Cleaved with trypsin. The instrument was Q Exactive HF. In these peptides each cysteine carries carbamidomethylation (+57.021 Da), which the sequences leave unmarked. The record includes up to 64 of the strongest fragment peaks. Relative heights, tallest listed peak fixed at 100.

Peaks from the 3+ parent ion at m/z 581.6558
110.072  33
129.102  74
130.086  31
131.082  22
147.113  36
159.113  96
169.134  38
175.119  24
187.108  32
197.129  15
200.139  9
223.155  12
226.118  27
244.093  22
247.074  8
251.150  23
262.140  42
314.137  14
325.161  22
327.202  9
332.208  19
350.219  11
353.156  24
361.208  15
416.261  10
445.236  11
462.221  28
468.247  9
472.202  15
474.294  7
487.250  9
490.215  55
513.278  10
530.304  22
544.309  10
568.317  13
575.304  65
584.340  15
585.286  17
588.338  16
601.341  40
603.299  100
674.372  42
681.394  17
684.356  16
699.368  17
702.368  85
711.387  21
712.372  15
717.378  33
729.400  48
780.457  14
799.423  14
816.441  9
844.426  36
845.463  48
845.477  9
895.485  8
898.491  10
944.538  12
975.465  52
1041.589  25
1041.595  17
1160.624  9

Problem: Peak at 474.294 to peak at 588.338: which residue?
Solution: Here the gap is 114.044, a match for asparagine (N) with its residue mass of 114.043.

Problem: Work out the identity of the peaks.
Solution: 147.113: y1 | 262.140: y2 | 361.208: y3 | 474.294: y4 | 588.338: y5 | 717.378: y6 | 845.477: y7 | 944.538: y8 | 1041.595: y9 | 353.156: b4 | 490.215: b5 | 603.299: b6 | 702.368: b7 | 799.423: b8 | 898.491: b9 | 129.102: y1-H2O | 130.086: y1-NH3 | 699.368: y6-H2O | 472.202: b5-H2O | 585.286: b6-H2O | 684.356: b7-H2O | 131.082: a2 | 325.161: a4 | 462.221: a5 | 575.304: a6 | 674.372: a7 | 327.202: NLV internal | 350.219: HLV internal | 681.394: PVKENL internal | 110.072: immonium H

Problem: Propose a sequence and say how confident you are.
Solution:
1. SAGHHLVPVKENLVDK: 0.99

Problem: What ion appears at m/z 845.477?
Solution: You are looking at y7 at m/z 845.477, which corresponds to the last 7 residues (KENLVDK), charge 1+.

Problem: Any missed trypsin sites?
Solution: Missed cleavage count: 1; located after K10.

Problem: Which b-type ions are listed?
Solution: b4, b5, b6, b7, b8 and b9.

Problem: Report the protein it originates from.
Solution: Xaa-Pro aminopeptidase 1 (Xpnpep1, Q6P1B1), residues 138 to 153.